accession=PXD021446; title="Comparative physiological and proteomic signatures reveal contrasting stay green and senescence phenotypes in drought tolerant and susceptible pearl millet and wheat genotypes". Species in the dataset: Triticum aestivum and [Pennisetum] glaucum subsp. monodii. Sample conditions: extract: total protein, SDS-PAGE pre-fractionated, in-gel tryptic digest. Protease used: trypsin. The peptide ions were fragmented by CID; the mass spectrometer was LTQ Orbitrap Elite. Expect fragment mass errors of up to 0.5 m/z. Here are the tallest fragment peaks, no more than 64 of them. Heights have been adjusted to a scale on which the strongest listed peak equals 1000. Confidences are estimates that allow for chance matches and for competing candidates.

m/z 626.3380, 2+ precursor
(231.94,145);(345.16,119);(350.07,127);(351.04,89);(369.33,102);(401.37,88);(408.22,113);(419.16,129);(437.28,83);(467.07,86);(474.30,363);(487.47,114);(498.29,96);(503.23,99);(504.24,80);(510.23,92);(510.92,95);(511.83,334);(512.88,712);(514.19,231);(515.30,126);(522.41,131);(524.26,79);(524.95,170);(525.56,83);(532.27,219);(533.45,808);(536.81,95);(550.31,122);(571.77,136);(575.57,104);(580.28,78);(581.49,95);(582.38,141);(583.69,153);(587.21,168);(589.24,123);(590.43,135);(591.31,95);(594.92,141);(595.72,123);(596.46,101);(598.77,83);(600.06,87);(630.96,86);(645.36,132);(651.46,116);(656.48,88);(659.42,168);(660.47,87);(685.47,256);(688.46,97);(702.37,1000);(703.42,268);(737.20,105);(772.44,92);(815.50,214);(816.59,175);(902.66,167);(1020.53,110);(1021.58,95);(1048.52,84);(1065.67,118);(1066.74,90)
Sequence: SVYSLGK[Carbamyl]ELGR, high, 90%
Modifications: carbamylation on K7; Elemental formula: C54H90N16O18; Monoisotopic mass: 1250.6619 Da; Share of listed intensity explained: 41%; Cleavages seen: 8 of 10; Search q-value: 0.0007; Precursor neutral mass: 1250.661 Da; Order not fixed by the main ion series: S1-V2, G10-R11
Ion assignments: 345.16 y3, 350.07 b3, 408.22 y7(2+), 419.16 b4-H2O, 437.28 b4, 474.30 y4, 524.26 y9-H2O(2+), 532.27 b5-H2O, 533.45 y9(2+), 550.31 b5, 589.24 b6-H2O, 645.36 y5, 702.37 y6, 703.42 y6 isotope, 815.50 y7, 1020.53 b9, 1048.52 y9-NH3, 1065.67 y9, 1066.74 y9 isotope